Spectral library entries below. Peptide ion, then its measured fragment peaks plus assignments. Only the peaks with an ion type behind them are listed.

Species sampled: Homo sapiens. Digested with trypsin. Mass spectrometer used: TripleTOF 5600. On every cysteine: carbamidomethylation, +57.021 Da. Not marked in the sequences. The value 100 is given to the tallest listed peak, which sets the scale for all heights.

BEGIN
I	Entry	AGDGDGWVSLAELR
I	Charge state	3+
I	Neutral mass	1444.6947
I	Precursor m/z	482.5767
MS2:
86.098 | 5% imm L/I
129.065 | 3% b2
159.094 | 4% imm W
173.129 | 6% internal-SL-CO
175.120 | 3% y1
201.088 | 2% internal-AE
201.124 | 4% internal-SL
271.180 | 3% y2-NH3
288.207 | 17% y2
301.191 | 2% y5^2
344.709 | 3% y6^2
388.154 | 2% a5
398.129 | 2% b5-H2O
416.143 | 6% b5
416.165 | 2% internal-GDGW
417.249 | 12% y3
455.161 | 2% b6-H2O
488.288 | 68% y4
601.375 | 25% y5
641.244 | 11% b7-H2O
659.250 | 21% b7
670.403 | 2% y6-H2O
671.391 | 2% y6-NH3
688.408 | 100% y6
740.307 | 3% b8-H2O
758.314 | 6% b8
787.473 | 16% y7
827.329 | 5% b9-H2O
845.354 | 4% b9
END
Probability: 99%